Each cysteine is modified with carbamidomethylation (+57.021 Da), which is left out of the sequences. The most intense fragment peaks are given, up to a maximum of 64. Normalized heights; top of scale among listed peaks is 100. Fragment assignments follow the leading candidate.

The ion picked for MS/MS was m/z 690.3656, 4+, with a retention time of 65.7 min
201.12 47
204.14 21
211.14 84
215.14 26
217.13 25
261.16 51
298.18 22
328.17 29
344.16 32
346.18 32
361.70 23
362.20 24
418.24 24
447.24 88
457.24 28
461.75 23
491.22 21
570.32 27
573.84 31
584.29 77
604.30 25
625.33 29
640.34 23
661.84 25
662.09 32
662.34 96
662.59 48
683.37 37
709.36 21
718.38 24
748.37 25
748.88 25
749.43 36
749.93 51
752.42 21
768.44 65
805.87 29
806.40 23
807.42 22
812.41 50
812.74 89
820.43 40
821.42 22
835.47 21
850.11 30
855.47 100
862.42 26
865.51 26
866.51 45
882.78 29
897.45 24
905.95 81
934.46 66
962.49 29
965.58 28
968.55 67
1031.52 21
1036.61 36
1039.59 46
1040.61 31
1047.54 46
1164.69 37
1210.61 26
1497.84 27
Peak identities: 204.14 -> y2 +GK, 261.16 -> y3 +G, 447.24 -> y4 +W, 584.29 -> y5 +H, 683.37 -> y6 +V, 820.43 -> y7 +H, 934.46 -> y8 +N, 1047.54 -> y9 +L, 1210.61 -> y10 +Y, 662.34 -> y11++ +L, 748.37 -> y13++ +GD, 862.42 -> y15++ +ID, 905.95 -> y16++ +S, 604.30 -> y16+++, 962.49 -> y17++ +L, 812.41 -> y22+++, 850.11 -> y23+++ +L, 662.09 -> y24++++ +P, 211.14 -> b2 +LP, 835.47 -> b8, 418.24 -> b8++, 718.38 -> b14++, 709.36 -> b14-H2O++, 201.12 -> internal LS, 298.18 -> internal PLS, 748.88 -> y13++ isotope, 812.74 -> y22+++ isotope
Sequences that fit:
1. LPLSSISHLSIDGDLYLNHVHWGGK | 99%
Modifications: none; Formula: C126H192N34O36; Monoisotopic mass: 2757.4238 Da; Share of listed intensity explained: 49%; Bonds covered: 17 of 24; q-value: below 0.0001; Precursor neutral mass: 2757.433 Da

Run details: The proteins were cleaved with trypsin. Note that fragmentation was by HCD.